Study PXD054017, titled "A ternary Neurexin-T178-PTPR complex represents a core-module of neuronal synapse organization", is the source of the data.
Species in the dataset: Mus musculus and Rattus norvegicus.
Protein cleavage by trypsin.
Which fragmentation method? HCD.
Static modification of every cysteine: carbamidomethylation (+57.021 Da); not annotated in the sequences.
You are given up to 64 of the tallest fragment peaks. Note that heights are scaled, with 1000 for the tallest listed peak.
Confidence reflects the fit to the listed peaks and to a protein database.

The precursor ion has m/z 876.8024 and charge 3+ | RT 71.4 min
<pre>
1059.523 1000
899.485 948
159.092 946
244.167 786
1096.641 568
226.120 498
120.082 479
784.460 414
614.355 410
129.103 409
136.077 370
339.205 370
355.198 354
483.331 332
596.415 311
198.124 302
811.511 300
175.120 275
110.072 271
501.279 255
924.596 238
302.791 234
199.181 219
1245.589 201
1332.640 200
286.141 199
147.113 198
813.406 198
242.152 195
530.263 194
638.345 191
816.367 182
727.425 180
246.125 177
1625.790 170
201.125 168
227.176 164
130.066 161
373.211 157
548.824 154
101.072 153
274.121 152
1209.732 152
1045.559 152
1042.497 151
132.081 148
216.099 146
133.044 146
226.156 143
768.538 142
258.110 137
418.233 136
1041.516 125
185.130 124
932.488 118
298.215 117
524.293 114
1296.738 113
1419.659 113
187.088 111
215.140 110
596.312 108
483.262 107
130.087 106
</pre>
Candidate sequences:
- KAGLILSQLGDLSSWCN(deam)GLLQEPK | 0.99
Modified residues: deamidation on N17
Molecular formula: C116H190N30O37S
Precursor error: +8.5 ppm
Intensity explained: 68%
Bond coverage: 16 of 23
Measured neutral mass: 2627.385 Da
Stretches of unproven order: K1-I5, S7-Q8, G10-D11, L20-Q21
Identified fragments:
| m/z | ion |
|---|---|
| 101.072 | Imm-Q |
| 129.103 | y1-18 |
| 130.087 | y1-17 |
| 133.044 | Imm-C(cam) |
| 147.113 | y1 |
| 159.092 | Imm-W |
| 199.181 | internal-LI-28 |
| 201.125 | internal-LS |
| 216.099 | internal-SQ |
| 226.156 | y2-18 |
| 227.176 | internal-LI |
| 242.152 | internal-QL |
| 244.167 | y2 |
| 246.125 | internal-SW-28 |
| 258.110 | internal-QE |
| 274.121 | internal-SW |
| 286.141 | internal-LGD |
| 355.198 | y3-18 |
| 373.211 | y3 |
| 483.262 | y4-18 |
| 483.331 | b5 |
| 530.263 | y9^2+ |
| 548.824 | b11^2+ |
| 596.415 | b6 |
| 614.355 | y5 |
| 727.425 | y6 |
| 784.460 | y7 |
| 811.511 | b8 |
| 899.485 | y8 |
| 924.596 | b9 |
| 1041.516 | y9-18 |
| 1042.497 | y9-17 |
| 1059.523 | y9 |
| 1096.641 | b11 |
| 1209.732 | b12 |
| 1245.589 | y10 |
| 1296.738 | b13 |
| 1332.640 | y11 |
| 1419.659 | y12 |